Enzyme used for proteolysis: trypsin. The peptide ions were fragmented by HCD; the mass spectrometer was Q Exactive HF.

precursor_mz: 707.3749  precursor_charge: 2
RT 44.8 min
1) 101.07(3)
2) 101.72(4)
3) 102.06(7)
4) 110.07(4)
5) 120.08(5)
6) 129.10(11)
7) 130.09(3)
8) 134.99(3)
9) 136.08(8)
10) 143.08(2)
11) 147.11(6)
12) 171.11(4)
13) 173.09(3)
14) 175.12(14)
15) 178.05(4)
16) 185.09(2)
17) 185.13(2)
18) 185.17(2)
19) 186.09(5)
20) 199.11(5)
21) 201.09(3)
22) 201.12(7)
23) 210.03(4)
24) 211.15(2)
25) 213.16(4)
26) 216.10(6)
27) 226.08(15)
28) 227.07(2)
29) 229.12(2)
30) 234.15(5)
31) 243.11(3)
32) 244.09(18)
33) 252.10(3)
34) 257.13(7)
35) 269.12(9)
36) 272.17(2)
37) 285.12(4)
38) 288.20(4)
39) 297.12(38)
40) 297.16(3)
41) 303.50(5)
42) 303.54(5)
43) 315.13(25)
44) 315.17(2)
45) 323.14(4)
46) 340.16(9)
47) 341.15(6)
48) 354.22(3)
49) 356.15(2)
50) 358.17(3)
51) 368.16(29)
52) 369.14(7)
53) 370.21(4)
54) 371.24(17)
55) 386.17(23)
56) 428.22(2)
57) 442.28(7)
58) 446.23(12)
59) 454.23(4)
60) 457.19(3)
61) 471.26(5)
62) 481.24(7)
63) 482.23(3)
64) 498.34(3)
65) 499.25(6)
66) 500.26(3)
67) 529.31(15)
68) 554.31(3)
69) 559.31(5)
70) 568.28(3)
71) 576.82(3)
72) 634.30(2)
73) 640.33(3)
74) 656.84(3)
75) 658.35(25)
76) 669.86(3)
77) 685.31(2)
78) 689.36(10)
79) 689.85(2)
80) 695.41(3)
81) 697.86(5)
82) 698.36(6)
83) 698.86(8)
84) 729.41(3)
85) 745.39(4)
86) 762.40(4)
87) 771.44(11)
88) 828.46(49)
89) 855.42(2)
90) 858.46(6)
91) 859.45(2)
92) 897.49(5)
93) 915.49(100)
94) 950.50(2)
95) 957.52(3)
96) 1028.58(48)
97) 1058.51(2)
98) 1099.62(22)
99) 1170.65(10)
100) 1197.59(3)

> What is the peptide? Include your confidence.
ENAALSGLESAPVR - 0.99

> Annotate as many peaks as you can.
{"y1": 175.12, "y3": 371.24, "y4": 442.28, "y5": 529.31, "y6": 658.35, "y7": 771.44, "y8": 828.46, "y9": 915.49, "y10": 1028.58, "y11": 1099.62, "y12": 1170.65, "b2": 244.09, "b3": 315.13, "b4": 386.17, "b5": 499.25, "y3-NH3": 354.22, "y9-H2O": 897.49, "b2-H2O": 226.08, "b2-NH3": 227.07, "b3-H2O": 297.12, "b4-H2O": 368.16, "b4-NH3": 369.14, "b5-H2O": 481.24, "b5-NH3": 482.23, "a1": 102.06, "a2": 216.10, "a4": 358.17, "a5": 471.26, "p-NH3(2+)": 698.86, "internal AA": 143.08, "internal GL": 171.11, "internal AL": 185.13, "internal NA": 186.09, "internal LS": 201.12, "internal NAA": 257.13, "internal NAAL": 370.21}

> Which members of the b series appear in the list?
b2, b3, b4 and b5.